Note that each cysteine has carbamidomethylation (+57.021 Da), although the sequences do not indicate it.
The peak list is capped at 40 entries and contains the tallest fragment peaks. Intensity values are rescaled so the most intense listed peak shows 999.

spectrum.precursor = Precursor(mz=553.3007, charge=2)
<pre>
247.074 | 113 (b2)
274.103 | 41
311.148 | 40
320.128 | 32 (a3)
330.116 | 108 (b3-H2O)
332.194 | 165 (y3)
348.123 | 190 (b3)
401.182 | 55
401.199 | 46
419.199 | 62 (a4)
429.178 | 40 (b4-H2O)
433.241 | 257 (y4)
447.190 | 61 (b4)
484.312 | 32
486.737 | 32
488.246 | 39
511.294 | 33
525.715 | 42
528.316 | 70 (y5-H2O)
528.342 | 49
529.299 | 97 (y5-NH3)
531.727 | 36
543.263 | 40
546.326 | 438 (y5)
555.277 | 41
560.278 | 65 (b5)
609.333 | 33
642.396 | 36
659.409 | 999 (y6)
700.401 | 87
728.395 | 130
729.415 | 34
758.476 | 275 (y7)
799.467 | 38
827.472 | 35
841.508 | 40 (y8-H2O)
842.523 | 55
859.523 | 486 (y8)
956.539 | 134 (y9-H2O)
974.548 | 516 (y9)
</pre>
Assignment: MDTVILTGQK, probability 0.99
Formula: C47H84N12O16S
Precursor neutral mass: 1104.587 Da
Order taken from the database: G8-K10

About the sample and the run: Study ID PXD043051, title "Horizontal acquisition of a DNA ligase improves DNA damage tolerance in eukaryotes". The sample material stems from Adineta vaga. Sample conditions: material: whole animal soluble protein extract. Digestion was done with trypsin. Data acquired on timsTOF Pro.